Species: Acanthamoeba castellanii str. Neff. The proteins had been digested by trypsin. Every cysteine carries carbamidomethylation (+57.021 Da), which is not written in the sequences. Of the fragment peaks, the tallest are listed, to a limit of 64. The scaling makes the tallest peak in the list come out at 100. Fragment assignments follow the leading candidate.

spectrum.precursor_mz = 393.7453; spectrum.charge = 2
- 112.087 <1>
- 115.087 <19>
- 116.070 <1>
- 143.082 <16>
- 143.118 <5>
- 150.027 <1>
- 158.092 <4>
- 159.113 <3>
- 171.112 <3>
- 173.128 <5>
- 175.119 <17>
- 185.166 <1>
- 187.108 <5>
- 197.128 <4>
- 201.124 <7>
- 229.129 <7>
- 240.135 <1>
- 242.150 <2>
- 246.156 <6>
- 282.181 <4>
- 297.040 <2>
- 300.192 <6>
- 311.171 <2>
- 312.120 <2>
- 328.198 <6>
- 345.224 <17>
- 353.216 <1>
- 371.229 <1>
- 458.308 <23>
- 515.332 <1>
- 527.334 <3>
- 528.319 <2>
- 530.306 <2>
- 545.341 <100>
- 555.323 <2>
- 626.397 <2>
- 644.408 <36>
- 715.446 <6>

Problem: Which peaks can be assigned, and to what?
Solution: 175.12 -> y_1 +R, 246.16 -> y_2 +A, 345.22 -> y_3 +V, 458.31 -> y_4 +I, 545.34 -> y_5 +S, 644.41 -> y_6 +V, 715.45 -> y_7 +A, 143.08 -> b_2 +AA, 242.15 -> b_3 +V, 158.09 -> y_1-NH3, 229.13 -> y_2-NH3, 328.20 -> y_3-NH3, 527.33 -> y_5-H2O, 528.32 -> y_5-NH3, 626.40 -> y_6-H2O, 311.17 -> b_4-H2O, 115.09 -> a_2, 143.12 -> internal-AV-CO, 159.11 -> internal-VS-CO, 171.11 -> internal-AV, 173.13 -> internal-SI-CO, 187.11 -> internal-VS, 201.12 -> internal-SI, 282.18 -> internal-VSI-H2O, 300.19 -> internal-VSI, 371.23 -> internal-AVSI, 112.09 -> imm. R-NH3

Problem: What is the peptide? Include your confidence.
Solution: AAVSIVAR
Probability: 99%

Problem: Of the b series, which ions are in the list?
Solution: b2 and b3.